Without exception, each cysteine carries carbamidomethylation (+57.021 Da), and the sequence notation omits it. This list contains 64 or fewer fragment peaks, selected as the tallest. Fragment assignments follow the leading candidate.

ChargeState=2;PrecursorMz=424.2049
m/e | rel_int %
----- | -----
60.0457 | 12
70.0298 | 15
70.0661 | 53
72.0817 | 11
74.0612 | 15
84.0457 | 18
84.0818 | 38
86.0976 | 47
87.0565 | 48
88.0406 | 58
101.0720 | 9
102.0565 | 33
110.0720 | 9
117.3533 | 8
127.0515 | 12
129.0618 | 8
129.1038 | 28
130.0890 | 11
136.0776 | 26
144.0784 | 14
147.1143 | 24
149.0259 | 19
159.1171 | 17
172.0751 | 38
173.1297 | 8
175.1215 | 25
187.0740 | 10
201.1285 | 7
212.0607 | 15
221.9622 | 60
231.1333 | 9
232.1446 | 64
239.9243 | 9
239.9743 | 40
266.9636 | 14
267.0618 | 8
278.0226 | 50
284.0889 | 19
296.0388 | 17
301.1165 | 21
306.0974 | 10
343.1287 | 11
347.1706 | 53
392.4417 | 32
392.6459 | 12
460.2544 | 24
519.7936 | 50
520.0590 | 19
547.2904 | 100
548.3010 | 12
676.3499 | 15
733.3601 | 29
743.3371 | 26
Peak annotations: 60.0457 Imm-S, 84.0457 Imm-E-H2O, 86.0976 Imm-L/I, 87.0565 a1, 88.0406 Imm-D, 102.0565 Imm-E, 144.0784 a2, 172.0751 b2, 175.1215 y1, 232.1446 y2, 284.0889 b3-NH3, 301.1165 b3, 347.1706 y3, 460.2544 y4, 547.2904 y5, 733.3601 y7
Call: NGESLDGR (prob. 99%)
PTMs: none
Mass error: +14.2 ppm
Bond coverage: 7 of 7
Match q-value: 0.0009
Organism: Homo sapiens
Observed mass: 846.395 Da
Peptide ends: one end was not made by the enzyme

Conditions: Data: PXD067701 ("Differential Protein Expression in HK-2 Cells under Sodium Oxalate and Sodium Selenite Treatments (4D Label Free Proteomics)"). The biological source of the sample is Homo sapiens. Experimental condition: strain: HK-2; material: cells. The enzyme used for digestion was trypsin. The spectra come from Q Exactive, and fragmentation was by HCD.